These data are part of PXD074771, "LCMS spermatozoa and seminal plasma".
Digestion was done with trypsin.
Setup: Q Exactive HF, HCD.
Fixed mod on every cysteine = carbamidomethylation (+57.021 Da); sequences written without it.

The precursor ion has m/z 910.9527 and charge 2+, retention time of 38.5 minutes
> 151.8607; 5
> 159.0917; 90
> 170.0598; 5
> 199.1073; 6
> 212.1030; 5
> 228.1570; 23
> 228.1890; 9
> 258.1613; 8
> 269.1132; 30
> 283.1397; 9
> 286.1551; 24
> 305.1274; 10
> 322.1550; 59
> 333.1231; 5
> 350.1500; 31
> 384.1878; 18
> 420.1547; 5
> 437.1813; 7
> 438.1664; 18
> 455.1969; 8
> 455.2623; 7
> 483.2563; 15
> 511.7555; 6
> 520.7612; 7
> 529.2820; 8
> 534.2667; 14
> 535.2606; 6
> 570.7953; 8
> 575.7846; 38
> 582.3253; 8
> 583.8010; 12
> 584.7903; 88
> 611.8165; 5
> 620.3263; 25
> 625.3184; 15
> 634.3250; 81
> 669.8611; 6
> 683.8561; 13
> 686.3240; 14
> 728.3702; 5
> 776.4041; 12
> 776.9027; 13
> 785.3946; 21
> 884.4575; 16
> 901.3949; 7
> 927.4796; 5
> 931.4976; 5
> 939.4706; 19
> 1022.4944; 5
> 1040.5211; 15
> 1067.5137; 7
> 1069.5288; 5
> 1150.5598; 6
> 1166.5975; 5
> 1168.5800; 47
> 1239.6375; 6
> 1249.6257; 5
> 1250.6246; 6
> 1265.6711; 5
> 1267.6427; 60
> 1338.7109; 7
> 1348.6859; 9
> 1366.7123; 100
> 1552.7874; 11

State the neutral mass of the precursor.
1819.891 Da. Working: subtract the proton mass 1.00728 from the m/z, then multiply by 2.

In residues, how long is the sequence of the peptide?
Residues: 16.

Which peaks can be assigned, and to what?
{"269.1132": "y2 +YS", "455.1969": "y3 +W", "199.1073": "b2 +TP", "384.1878": "b4 +NA", "483.2563": "b5 +V", "582.3253": "b6 +V", "776.4041": "b8 +GH", "939.4706": "b9 +Y", "1040.5211": "b10 +T", "520.7612": "b10^2", "1168.5800": "b11 +Q", "584.7903": "b11^2", "1267.6427": "b12 +V", "634.3250": "b12^2", "1366.7123": "b13 +V", "683.8561": "b13^2", "1552.7874": "b14 +W", "776.9027": "b14^2", "437.1813": "y3-H2O", "511.7555": "b10-H2O^2", "1150.5598": "b11-H2O", "575.7846": "b11-H2O^2", "1249.6257": "b12-H2O", "1250.6246": "b12-NH3", "625.3184": "b12-H2O^2", "455.2623": "a5", "1338.7109": "a13", "212.1030": "int(PN)", "258.1613": "int(VW-CO)", "283.1397": "int(PNA)", "286.1551": "int(VW)", "322.1550": "int(WY-CO)", "350.1500": "int(WY)", "159.0917": "imm(W)"}

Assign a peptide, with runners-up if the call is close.
TPNAVVGHYTQVVWYS [99%]